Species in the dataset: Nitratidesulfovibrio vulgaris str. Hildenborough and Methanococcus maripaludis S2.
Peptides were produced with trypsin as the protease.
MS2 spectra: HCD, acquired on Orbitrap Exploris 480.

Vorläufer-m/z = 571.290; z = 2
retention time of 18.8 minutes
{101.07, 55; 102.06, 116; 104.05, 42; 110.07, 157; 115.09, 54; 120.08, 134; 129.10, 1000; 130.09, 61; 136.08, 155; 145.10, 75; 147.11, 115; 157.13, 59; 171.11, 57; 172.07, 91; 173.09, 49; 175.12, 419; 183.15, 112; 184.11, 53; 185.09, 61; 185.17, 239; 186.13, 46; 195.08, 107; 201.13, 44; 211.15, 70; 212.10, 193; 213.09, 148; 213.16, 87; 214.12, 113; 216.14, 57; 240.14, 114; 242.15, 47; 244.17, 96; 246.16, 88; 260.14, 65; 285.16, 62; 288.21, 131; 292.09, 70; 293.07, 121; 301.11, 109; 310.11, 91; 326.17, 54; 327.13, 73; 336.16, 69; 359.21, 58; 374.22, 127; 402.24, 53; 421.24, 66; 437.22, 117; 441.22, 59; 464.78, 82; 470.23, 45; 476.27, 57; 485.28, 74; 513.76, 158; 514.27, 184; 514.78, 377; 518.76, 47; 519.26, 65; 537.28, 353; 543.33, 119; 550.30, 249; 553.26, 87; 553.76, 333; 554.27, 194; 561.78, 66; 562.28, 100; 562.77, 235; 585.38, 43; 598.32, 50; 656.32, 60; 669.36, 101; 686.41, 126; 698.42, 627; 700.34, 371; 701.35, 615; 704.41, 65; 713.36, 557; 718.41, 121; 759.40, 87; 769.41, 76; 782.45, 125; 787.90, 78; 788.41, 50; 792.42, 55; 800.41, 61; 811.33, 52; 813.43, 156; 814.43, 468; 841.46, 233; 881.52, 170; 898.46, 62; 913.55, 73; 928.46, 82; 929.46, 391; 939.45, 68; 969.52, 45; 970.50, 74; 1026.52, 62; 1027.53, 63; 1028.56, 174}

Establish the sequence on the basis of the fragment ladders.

The precursor has m/z 571.290 and charge 2+, which gives a neutral mass of 1140.565 Da.

Reading from the C-terminal end, the y series starts at water plus a proton (19.018):
y1 175.12: +156.10 = R
y3 437.22: +262.10 = perhaps D + F, or M + M (order unknown)
y4 550.30: +113.08 = L/I
y5 713.36: +163.06 = Y
y6 841.46: +128.10 = K
y7 970.50: +129.04 = E
y8 1027.53: +57.03 = G
The whole peptide (MH+) lies 114.04 above the last y ion, matching N

b ions: N-terminus first, starting mass one proton (1.007):
b2 172.07: +171.06 = perhaps G + N (order unknown)
b3 301.11: +129.04 = E

Result: NGEKYL<262.10>R, incomplete where a mass is shown. Read L as L or I.

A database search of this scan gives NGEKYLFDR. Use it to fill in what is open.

The gap of 262.10 is FD, calculated 262.095.
The whole peptide comes to 1140.556 Da, against 1140.565 measured.

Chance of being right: 99%
Ion assignments: y1 = 175.12; y3 = 437.22; y4 = 550.30; y5 = 713.36; y6 = 841.46; y6^2 = 421.24; y7 = 970.50; y8 = 1027.53; y8^2 = 514.27; b2 = 172.07; b3 = 301.11; p-H2O^2 = 562.28; p-NH3^2 = 562.77; imm E = 102.06; imm F = 120.08; imm Y = 136.08